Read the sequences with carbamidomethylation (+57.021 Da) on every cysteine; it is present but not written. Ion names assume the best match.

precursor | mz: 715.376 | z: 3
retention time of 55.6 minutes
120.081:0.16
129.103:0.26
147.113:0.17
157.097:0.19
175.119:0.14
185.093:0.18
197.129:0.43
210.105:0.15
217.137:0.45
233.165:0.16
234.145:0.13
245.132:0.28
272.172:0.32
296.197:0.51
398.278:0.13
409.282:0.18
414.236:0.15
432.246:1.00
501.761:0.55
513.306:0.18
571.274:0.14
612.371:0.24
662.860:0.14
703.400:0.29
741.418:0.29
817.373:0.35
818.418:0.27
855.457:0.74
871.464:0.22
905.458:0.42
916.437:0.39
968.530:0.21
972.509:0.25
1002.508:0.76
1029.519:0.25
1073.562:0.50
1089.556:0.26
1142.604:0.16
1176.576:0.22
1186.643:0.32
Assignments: 147.11 y1 +K | 234.15 y2 +S | 432.25 y4 +PT | 703.40 y7 +GTL | 818.42 y8 +D | 905.46 y9 +S | 1002.51 y10 +P | 501.76 y10^2+ | 1176.58 y12 +SS | 398.28 b4 | 513.31 b5 +D | 612.37 b6 +V | 741.42 b7 +E | 855.46 b8 +N | 1142.60 b11 +LSS | 129.10 y1-H2O | 414.24 y4-H2O | 157.10 internal SP-CO | 185.09 internal SP | 571.27 internal PSDGTL
Proposed peptide: KAVVDVENLSSPSDGTLPTSK
ID confidence: 99%
Other possibilities: none close
Molecular formula: C91H154N24O35; Calculated mass: 2143.1008 Da; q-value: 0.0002; Source protein: Protein translocase subunit SecA 1 (secA1, Q18CN0); Protein's organism: Clostridioides difficile; Precursor neutral mass: 2143.106 Da; Residues the ladder does not order: K1-V4, G15-L17, P18-T19

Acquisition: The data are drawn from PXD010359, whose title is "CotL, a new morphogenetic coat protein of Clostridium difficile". Sample species: Clostridioides difficile 630. The sample: strain: 630; material: spores; extract: total spore proteins, urea 8 M. Proteins were subjected to digestion with trypsin. Which instrument and fragmentation? Q Exactive HF and HCD.